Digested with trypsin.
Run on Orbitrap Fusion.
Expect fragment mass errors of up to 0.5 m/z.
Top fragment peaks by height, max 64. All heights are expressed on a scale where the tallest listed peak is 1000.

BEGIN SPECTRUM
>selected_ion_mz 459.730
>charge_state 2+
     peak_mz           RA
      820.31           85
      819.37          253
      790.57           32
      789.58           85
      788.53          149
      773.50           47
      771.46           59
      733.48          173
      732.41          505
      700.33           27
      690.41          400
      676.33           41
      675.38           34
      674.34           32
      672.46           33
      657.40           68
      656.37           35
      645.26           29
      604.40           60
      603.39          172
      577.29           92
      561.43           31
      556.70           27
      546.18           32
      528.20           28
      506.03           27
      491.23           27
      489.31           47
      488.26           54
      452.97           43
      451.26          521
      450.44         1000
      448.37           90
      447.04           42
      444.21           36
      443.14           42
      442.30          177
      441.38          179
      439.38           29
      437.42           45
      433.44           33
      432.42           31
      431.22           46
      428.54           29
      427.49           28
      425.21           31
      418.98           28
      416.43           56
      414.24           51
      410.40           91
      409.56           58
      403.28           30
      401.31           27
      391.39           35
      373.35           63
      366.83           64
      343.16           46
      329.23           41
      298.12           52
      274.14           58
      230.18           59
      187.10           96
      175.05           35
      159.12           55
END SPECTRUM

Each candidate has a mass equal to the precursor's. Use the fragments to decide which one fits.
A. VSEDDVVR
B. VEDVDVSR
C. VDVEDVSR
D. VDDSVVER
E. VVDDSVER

Choice A (VSEDDVVR).

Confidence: 0.99
Annotation:
a(2): 159.12
y(1): 175.05
b(2): 187.10
y(2): 274.14
b(3)-H2O: 298.12
y(3): 373.35
y(7)(2+): 410.40
b(4): 431.22
precursor-H2O(2+): 450.44
y(4): 488.26
b(5)-H2O: 528.20
b(5): 546.18
y(5): 603.39
y(5) isotope: 604.40
b(6): 645.26
y(6): 732.41
y(6) isotope: 733.48
y(7): 819.37
y(7) isotope: 820.31